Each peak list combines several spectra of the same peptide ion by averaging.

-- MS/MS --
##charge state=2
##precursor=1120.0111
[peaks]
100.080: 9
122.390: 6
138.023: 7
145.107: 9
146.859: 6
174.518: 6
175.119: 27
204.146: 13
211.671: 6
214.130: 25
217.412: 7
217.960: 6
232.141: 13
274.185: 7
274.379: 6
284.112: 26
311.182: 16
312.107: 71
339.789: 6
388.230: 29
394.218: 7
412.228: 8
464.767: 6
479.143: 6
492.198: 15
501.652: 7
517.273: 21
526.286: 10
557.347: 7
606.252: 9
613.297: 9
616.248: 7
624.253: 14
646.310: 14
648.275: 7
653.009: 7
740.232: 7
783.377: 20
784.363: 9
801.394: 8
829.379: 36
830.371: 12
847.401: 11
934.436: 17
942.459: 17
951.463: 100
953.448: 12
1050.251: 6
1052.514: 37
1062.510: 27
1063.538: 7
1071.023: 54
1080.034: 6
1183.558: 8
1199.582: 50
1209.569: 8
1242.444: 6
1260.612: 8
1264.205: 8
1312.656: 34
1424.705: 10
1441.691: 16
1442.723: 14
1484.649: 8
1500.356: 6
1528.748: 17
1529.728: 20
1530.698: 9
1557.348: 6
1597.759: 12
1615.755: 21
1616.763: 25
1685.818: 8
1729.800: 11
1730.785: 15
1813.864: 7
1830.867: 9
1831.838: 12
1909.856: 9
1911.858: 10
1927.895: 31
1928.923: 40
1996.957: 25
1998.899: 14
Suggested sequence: [iTRAQ4plex]-S[Phospho]PTNSSEIFTPAHEENVR - firm
Formula: C89[13C]3H144N26[15N]O36P
Calculated monoisotopic mass: 2238.0076 Da
Protein match: Mapk-regulated corepressor-interacting protein 1 (Mcrip1, Q3UGS4)
Residues the ladder does not order: P11-A12
Matched peaks: 951.463 [y8]; 312.107 [b1]; 1071.023 [p-H3PO4++]; 1199.582 [y10]; 1928.923 [y17 isotope]; 1052.514 [y9]; 829.379 [b7-H3PO4]; 1312.656 [y11]; 1927.895 [y17]; 388.230 [y3]; 175.119 [y1]; 284.112 [a1]; 1616.763 [y14 isotope]; 1615.755 [y14]; 517.273 [y4]; 1529.728 [y13 isotope]; 783.377 [y6]; 942.459 [b8-H3PO4]; 934.436 [y8-NH3]; 1528.748 [y13]; 1441.691 [y12]; 311.182 [b2-H3PO4]; 492.198 [b3-H2O]; 1730.785 [y15 isotope]; 646.310 [y5]; 624.253 [b4]; 830.371 [b7-H3PO4 isotope]; 1597.759 [y14-H2O]; 1729.800 [y15]; 1424.705 [y12-NH3]; 526.286 [b4-H3PO4]; 1830.867 [y16]; 145.107 [intact tag]; 613.297 [b5-H3PO4]; 606.252 [b4-H2O]; 1909.856 [y17-H2O]; 412.228 [b3-H3PO4]; 274.185 [y2]; 616.248 [int. PTNSSE]; 1813.864 [y16-NH3]

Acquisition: Species sampled: Mus musculus. The fragmentation method was HCD.